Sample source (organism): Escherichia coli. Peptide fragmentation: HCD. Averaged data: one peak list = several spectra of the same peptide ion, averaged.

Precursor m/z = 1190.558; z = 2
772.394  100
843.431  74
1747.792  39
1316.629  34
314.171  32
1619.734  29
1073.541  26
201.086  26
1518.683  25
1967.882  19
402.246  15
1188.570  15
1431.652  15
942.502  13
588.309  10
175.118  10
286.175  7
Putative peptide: AEIVGYGATSDGADMVAPSGEGAVR
Match confidence: high, 99%
Also possible: none close
PTMs: none
Formula: C99H158N28O38S
Intensity explained: 100%
Backbone bonds with an ion: 16 of 24
Protein: 3-oxoacyl-[acyl-carrier-protein] synthase 1 (fabB, P0A953)
Taxon: Escherichia coli
Matched peaks: y8 772.394; y9 843.431; y19 1747.792; y14 1316.629; b3 314.171; y17 1619.734; y11 1073.541; b2 201.086; y16 1518.683; y21 1967.882; y4 402.246; y12 1188.570; y15 1431.652; y10 942.502; y6 588.309; y1 175.118; a3 286.175